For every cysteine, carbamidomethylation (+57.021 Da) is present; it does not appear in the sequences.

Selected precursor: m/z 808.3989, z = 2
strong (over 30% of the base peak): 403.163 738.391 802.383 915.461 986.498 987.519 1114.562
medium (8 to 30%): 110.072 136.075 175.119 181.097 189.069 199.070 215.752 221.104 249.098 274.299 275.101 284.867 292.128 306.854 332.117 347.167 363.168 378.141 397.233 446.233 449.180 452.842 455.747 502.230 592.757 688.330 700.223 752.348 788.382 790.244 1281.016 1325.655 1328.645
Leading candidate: MGVDVQALNNQVGDR
How sure: almost certain, 99%
PTMs: none
Molecular formula: C65H110N22O24S
Matched intensity: 52%
Backbone bonds with an ion: 11 of 14
Protein: RIB43A-like with coiled-coils protein 1 (RIBC1, Q8N443)
Residues: 38-52
Neutral mass: 1614.783 Da
Explained peaks:
175.119: y1
347.167: y3
446.233: y4
688.330: y6
802.383: y7
915.461: y8
986.498: y9
1114.562: y10
1328.645: y12
189.069: b2
403.163: b4
502.230: b5

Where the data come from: The biological material was derived from Homo sapiens. Tandem mass spectra were obtained by HCD.